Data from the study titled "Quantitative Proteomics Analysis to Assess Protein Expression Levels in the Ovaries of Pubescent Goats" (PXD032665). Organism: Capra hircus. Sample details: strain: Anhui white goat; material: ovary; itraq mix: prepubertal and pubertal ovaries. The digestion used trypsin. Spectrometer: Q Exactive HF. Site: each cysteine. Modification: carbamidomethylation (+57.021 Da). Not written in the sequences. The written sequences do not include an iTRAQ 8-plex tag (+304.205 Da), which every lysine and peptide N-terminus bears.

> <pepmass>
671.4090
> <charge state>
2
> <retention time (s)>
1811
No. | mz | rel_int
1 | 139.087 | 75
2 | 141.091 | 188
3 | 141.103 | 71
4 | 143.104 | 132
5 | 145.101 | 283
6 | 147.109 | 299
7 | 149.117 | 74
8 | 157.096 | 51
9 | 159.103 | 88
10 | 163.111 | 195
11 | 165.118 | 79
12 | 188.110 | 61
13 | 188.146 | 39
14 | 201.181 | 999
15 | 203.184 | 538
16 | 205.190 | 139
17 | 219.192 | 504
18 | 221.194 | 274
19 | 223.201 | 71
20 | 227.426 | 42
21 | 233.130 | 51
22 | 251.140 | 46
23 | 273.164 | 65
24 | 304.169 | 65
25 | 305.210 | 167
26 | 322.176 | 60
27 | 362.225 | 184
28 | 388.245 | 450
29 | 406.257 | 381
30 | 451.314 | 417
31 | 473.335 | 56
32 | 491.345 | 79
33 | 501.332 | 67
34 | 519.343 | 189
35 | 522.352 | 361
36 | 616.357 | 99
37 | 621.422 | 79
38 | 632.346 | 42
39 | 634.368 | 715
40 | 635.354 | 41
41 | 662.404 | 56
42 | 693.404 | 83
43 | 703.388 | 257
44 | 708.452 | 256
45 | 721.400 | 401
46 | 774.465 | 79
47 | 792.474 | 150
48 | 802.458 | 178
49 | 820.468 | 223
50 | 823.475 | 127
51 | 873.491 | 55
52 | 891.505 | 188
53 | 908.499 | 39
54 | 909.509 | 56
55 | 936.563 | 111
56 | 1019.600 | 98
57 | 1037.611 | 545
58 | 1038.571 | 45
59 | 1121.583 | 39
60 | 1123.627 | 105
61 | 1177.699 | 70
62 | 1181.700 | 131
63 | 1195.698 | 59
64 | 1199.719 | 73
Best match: TLDSVAK
Reliability: high, 99%
Modified residues: only the fixed ones
Elemental formula: C45[13C]14H104N14[15N]2O18
Precursor error: -6.7 ppm
Explained intensity: 41%
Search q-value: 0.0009
Matched peaks: 451.314 (y1); 522.352 (y2); 621.422 (y3); 708.452 (y4); 823.475 (y5); 936.563 (y6); 406.257 (b1); 519.343 (b2); 634.368 (b3); 721.400 (b4); 820.468 (b5); 891.505 (b6); 501.332 (b2-H2O); 616.357 (b3-H2O); 703.388 (b4-H2O); 802.458 (b5-H2O); 873.491 (b6-H2O); 491.345 (a2); 693.404 (a4); 792.474 (a5); 662.404 (p-H2O++); 305.210 (intact tag)